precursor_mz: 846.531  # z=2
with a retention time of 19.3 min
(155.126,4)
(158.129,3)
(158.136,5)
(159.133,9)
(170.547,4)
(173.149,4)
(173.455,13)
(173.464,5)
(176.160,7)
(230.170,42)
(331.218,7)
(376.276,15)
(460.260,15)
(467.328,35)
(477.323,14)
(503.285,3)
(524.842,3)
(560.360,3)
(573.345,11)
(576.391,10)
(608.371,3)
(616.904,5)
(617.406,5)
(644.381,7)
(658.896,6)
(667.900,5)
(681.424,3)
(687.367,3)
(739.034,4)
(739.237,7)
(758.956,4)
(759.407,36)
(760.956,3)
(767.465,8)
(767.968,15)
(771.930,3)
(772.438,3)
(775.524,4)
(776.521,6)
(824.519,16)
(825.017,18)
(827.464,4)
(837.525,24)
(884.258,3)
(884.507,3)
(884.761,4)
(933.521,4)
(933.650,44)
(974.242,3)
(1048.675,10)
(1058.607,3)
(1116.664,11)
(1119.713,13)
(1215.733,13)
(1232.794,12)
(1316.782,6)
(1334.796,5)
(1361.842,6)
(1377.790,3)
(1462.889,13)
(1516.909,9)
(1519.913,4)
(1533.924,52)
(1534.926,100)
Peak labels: y1+ = 376.276 | y2+ = 477.323 | y3+ = 576.391 | y4+ = 933.650 | y4++ = 467.328 | y5+ = 1048.675 | y5++ = 524.842 | y6+ = 1119.713 | y6++ = 560.360 | y7+ = 1232.794 | y7++ = 616.904 | y8+ = 1361.842 | y8++ = 681.424 | b1+ = 331.218 | b2+ = 460.260 | b3+ = 573.345 | b4+ = 644.381 | b5+ = 759.407 | b6+ = 1116.664 | b7+ = 1215.733 | b7++ = 608.371 | b8+ = 1316.782 | b8++ = 658.896 | prec-H2O++ = 837.525 | whole tag = 230.170 | y7++ 13C = 617.406
Putative IDs:
#1 (tmt)-TELADK(tmt)VTK(tmt), 99%
Formula: C67[13C]12H137N14[15N]3O22 | Species: Homo sapiens | Measured neutral mass: 1691.047 Da | Residues whose order the peaks leave open: none

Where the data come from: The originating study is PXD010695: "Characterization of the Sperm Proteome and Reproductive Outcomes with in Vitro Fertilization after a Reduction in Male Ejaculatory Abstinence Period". The origin of the sample is Homo sapiens. Experimental condition: material: sperm from semen; clinical group: normal. Digest: trypsin. Spectra were recorded on Orbitrap Fusion using HCD fragmentation.